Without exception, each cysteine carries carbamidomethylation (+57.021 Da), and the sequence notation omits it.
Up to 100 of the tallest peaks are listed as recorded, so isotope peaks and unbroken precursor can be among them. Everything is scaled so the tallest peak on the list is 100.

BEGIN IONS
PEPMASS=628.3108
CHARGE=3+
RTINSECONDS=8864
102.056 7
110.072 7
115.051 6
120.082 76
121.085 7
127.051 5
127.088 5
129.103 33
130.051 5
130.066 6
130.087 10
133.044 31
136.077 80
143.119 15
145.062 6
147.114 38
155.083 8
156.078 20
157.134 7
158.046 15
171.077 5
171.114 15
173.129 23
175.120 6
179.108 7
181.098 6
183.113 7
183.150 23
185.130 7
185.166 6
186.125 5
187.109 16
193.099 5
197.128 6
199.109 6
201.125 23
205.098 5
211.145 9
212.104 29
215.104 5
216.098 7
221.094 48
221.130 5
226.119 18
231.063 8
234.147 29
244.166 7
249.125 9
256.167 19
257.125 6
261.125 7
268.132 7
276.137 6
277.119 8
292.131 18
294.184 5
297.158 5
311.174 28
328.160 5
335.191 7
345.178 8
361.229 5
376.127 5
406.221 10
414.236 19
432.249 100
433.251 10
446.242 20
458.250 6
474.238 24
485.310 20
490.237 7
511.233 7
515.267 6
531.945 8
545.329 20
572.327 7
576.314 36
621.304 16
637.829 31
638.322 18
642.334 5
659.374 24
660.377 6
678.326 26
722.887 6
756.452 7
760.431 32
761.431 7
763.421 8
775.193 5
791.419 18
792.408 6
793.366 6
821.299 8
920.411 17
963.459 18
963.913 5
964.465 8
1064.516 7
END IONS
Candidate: YPNVFGIGDCTNLPTSK
Estimated confidence: near certain
Chemical formula: C83H127N21O27S; Calculated mass: 1881.8931 Da; Precursor error: +9.3 ppm; From protein: Sulfide:quinone oxidoreductase, mitochondrial (SQOR, Q9Y6N5); Protein positions: 328-344; Taxon: Homo sapiens; Order not fixed by the main ion series: Y1-P2, N3-V4, G8-D9
Assigned peaks:
m/z 147.114: y1
m/z 234.147: y2
m/z 335.191: y3
m/z 432.249: y4
m/z 545.329: y5
m/z 659.374: y6
m/z 760.431: y7
m/z 261.125: b2
m/z 474.238: b4
m/z 621.304: b5
m/z 678.326: b6
m/z 791.419: b7
m/z 963.459: b9
m/z 129.103: y1-H2O
m/z 130.087: y1-NH3
m/z 414.236: y4-H2O
m/z 446.242: a4
m/z 763.421: a7
m/z 311.174: int PNV
m/z 376.127: int CTN
m/z 515.267: int PNVFG
m/z 120.082: Imm-F
m/z 133.044: Imm-C(cam)
m/z 136.077: Imm-Y
m/z 121.085: Imm-F M+1
m/z 433.251: y4 M+1
m/z 660.377: y6 M+1
m/z 761.431: y7 M+1
m/z 964.465: b9 M+1

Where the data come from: Material from Homo sapiens was analysed. Sample conditions: method: Q Exactive, LC-MS/MS. Proteolysis was carried out with trypsin. Dissociation method: HCD.